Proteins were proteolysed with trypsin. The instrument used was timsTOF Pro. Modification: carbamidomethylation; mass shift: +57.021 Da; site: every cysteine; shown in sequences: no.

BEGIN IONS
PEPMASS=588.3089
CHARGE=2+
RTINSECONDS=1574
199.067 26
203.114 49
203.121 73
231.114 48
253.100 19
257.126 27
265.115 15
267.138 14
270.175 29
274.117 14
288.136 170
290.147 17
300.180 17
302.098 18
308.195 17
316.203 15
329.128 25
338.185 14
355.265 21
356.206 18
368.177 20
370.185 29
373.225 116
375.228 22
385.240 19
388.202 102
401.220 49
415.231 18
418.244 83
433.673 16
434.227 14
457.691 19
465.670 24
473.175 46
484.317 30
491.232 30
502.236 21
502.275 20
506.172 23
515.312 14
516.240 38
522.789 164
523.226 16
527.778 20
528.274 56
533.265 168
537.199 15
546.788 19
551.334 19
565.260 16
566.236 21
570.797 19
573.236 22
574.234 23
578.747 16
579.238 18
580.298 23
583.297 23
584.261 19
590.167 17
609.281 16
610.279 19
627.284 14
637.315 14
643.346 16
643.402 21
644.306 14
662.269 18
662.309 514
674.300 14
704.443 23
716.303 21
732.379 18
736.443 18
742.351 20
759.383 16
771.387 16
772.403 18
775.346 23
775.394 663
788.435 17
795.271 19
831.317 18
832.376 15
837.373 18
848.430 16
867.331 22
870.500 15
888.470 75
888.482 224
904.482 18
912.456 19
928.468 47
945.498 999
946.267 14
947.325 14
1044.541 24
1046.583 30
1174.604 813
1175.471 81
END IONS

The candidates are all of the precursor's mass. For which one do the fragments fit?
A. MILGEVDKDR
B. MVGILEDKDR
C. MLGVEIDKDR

Candidate B.

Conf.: firm
Peak identities:
| m/z | ion |
|---|---|
| 290.147 | y2 |
| 418.244 | y3 |
| 533.265 | y4 |
| 662.309 | y5 |
| 775.394 | y6 |
| 388.202 | y6++ |
| 888.482 | y7 |
| 945.498 | y8 |
| 522.789 | y9++ |
| 231.114 | b2 |
| 288.136 | b3 |
| 401.220 | b4 |
| 643.346 | b6 |
| 516.240 | y4-NH3 |
| 644.306 | y5-H2O |
| 928.468 | y8-NH3 |
| 203.121 | a2 |
| 373.225 | a4 |